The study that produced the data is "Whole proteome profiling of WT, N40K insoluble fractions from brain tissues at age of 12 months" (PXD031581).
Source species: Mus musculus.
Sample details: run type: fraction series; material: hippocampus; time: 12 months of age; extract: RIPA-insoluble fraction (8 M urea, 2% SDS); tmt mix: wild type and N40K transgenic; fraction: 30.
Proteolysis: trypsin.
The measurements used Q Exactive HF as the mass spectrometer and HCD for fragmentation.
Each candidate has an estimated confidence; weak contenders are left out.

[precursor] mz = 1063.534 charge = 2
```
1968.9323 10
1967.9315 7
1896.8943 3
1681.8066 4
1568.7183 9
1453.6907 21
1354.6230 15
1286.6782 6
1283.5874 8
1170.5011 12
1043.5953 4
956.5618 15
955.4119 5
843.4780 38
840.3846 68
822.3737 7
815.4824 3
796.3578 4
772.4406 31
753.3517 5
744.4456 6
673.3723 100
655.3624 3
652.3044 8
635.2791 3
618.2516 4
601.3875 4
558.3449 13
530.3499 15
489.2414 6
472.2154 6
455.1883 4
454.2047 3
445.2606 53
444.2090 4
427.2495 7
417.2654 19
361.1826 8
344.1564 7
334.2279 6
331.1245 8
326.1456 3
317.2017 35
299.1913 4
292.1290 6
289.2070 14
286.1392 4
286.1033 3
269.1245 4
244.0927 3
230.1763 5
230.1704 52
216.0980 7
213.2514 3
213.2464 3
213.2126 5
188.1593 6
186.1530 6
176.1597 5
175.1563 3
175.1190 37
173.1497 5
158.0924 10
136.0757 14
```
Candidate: (tmt)-SQIDVALSQDSTYQGER (very high, 99%)
Mods: a TMT 6/10/11-plex tag on the N-terminus | Theoretical neutral mass: 2125.0490 Da | Bond coverage: 15 of 16 | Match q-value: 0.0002 | From protein: Regulator of nonsense transcripts 1 (Upf1, Q9EPU0) | Position in protein: 1095-1111 | Organism: Mus musculus | Order taken from the database: G15-E16
What each peak is: immonium Y 136.0757; y1-NH3 158.0924; y1 175.1190; int(SQ) 216.0980; cleaved tag 230.1704; int(QD) 244.0927; int(DVA) 286.1392; a1 289.2070; int(YQ) 292.1290; b1 317.2017; int(SQD) 331.1245; y3-NH3 344.1564; y3 361.1826; a2 417.2654; b2-H2O 427.2495; int(LSQD) 444.2090; b2 445.2606; y4-NH3 472.2154; y4 489.2414; a3 530.3499; b3 558.3449; y5-NH3 635.2791; y5 652.3044; b4-H2O 655.3624; b4 673.3723; a5 744.4456; y6 753.3517; b5 772.4406; a6 815.4824; y7-H2O 822.3737; y7 840.3846; b6 843.4780; y8 955.4119; b7 956.5618; b8 1043.5953; y10 1170.5011; y11 1283.5874; b10 1286.6782; y12 1354.6230; y13 1453.6907; y14 1568.7183; y15 1681.8066